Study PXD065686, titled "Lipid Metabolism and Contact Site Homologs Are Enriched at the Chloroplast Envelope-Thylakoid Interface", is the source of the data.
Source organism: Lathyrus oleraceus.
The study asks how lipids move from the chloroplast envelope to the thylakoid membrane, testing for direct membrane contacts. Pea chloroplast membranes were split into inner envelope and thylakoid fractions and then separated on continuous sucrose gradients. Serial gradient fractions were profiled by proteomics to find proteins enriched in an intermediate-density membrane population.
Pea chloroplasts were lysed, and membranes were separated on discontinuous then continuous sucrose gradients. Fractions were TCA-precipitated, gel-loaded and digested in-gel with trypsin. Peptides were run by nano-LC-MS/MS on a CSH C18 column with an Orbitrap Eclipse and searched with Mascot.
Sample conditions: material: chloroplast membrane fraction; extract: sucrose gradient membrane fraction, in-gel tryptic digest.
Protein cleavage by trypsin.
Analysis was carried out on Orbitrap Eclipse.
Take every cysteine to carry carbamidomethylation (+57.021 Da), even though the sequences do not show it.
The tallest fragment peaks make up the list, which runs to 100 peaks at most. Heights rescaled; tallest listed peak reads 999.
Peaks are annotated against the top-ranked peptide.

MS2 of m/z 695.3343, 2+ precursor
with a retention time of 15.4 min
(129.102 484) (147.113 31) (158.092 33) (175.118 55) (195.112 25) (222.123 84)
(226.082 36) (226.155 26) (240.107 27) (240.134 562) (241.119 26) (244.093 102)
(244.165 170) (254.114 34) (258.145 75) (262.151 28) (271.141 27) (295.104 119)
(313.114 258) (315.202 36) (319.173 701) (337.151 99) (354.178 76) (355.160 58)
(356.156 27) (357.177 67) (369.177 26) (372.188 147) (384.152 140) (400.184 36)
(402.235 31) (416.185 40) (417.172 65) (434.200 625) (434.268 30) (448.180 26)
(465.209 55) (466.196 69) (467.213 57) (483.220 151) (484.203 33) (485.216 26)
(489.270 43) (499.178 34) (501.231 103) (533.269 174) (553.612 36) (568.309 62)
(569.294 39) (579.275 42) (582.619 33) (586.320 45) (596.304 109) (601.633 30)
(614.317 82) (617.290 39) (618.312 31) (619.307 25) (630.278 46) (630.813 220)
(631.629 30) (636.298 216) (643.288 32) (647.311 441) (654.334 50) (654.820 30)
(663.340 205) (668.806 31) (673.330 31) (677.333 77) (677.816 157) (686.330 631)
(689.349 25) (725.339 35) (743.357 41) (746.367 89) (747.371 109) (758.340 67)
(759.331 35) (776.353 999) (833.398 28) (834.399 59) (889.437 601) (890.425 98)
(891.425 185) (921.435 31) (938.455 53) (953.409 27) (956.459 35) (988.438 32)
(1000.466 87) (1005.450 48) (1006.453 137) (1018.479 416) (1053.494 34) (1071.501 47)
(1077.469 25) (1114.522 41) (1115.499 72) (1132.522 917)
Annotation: y1 175.118, y2 262.151, y3 319.173, y4 434.200, y5 533.269, y6 647.311, y7 776.353, y8 889.437, y9 1018.479, y10 1132.522, y11++ 630.813, b2 258.145, b3 372.188, b4 501.231, b5 614.317, b6 743.357, b8 956.459, b9 1071.501, y1-NH3 158.092, y4-H2O 416.185, y4-NH3 417.172, y6-NH3 630.278, y7-H2O 758.340, y7-NH3 759.331, y9-H2O 1000.466, y10-H2O 1114.522, y10-NH3 1115.499, b2-H2O 240.134, b2-NH3 241.119, b3-H2O 354.178, b3-NH3 355.160, b4-H2O 483.220, b4-NH3 484.203, b5-H2O 596.304, b6-H2O 725.339, b8-H2O 938.455, b9-H2O 1053.494, a5 586.320, prec-H2O++ 686.330, internal NE-H2O 226.082, internal NE 244.093, internal NEI 357.177
Best hit: EKNEIENVN[Deamidated]GSR
Reliability: 99%
Modified residues: deamidation on N9
Elemental formula: C55H92N18O24
Share of listed intensity explained: 67%
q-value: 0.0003
Protein match: Uncharacterized protein (KIW84_064008, A0A9D4WBJ9)
Protein positions: 190-201
Species: Pisum sativum
Measured neutral mass: 1388.654 Da